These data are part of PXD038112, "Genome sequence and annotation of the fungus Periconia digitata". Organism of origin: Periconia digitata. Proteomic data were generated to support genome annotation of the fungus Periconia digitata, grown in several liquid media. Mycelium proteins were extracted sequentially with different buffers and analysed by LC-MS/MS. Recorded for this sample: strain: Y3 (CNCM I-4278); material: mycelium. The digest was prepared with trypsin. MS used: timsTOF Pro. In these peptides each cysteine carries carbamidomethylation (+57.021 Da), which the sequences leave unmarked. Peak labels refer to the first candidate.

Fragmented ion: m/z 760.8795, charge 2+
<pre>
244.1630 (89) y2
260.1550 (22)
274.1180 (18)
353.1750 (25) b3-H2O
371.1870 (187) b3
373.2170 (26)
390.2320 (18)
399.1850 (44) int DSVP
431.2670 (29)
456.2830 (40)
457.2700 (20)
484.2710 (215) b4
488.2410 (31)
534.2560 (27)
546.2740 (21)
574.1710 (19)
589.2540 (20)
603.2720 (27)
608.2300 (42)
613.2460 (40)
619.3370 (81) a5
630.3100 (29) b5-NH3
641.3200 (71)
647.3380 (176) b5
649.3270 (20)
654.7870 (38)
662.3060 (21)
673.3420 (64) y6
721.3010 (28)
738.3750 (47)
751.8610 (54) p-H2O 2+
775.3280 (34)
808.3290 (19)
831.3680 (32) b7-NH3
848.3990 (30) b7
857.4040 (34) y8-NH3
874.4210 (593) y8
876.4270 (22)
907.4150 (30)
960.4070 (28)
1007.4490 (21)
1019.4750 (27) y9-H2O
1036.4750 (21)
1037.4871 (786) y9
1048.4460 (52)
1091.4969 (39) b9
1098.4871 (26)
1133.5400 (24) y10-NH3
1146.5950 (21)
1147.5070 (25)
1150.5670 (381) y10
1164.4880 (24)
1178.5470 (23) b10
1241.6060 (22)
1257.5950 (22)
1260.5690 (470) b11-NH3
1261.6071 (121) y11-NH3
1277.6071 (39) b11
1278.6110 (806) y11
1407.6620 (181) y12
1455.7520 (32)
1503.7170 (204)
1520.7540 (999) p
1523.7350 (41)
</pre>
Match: LEQLYNSQDSVPK
Probability: 99%
PTMs: none
Elemental formula: C66H105N17O24
Backbone bonds with an ion: 9 of 12
Specificity: one end was not made by the enzyme
Residues whose order the peaks leave open: N6-S7, Q8-D9, P12-K13